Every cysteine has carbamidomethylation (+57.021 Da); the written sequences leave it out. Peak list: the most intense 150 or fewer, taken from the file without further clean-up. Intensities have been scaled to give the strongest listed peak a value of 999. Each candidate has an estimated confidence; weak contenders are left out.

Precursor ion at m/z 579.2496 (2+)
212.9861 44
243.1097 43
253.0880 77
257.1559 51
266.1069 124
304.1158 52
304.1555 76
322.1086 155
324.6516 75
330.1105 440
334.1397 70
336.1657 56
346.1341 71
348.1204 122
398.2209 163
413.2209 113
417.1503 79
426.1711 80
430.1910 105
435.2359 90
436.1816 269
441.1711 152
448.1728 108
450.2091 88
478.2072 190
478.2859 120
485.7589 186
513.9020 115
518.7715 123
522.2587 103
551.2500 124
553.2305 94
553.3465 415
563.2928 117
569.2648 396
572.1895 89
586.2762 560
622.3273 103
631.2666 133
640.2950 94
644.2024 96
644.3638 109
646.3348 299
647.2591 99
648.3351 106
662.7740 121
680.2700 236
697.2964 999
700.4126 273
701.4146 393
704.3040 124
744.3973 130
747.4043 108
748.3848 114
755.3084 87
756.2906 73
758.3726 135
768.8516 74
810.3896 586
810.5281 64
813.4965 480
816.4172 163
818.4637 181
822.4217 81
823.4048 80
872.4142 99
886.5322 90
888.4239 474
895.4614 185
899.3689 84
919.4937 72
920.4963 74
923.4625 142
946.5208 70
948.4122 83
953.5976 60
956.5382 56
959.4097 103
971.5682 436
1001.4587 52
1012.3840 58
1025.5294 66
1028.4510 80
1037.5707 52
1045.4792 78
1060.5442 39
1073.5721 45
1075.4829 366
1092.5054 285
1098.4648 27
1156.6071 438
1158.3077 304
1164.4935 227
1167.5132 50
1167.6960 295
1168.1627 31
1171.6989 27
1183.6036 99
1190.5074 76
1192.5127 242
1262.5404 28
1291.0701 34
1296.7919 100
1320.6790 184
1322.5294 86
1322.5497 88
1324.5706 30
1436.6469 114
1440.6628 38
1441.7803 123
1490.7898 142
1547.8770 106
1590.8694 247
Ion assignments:
y3 +CEK	436.1816
y5 +NF	697.2964
y6 +L	810.3896
y8 +AM[+15.9949]	1028.4510
b3 +EAM[+15.9949]	348.1204
y5-NH3	680.2700
b3-H2O	330.1105
b6-H2O	704.3040
Call: EAM[+15.9949]LNFCEK (98%)
Modified residues: oxidation on M3; Chemical formula: C48H76N12O17S2; Theoretical neutral mass: 1156.4893 Da; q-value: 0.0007; From protein: Leiomodin-1 (LMOD1, P29536); Protein positions: 66-74; Observed mass: 1156.485 Da; Order not fixed by the main ion series: A2-M3, N5-F6, C7-K9

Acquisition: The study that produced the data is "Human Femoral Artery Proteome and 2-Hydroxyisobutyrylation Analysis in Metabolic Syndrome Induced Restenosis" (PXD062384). This one is from Homo sapiens. Protease used: trypsin. Spectrometer: timsTOF Pro. Note that fragments of known charge are reported as if singly charged.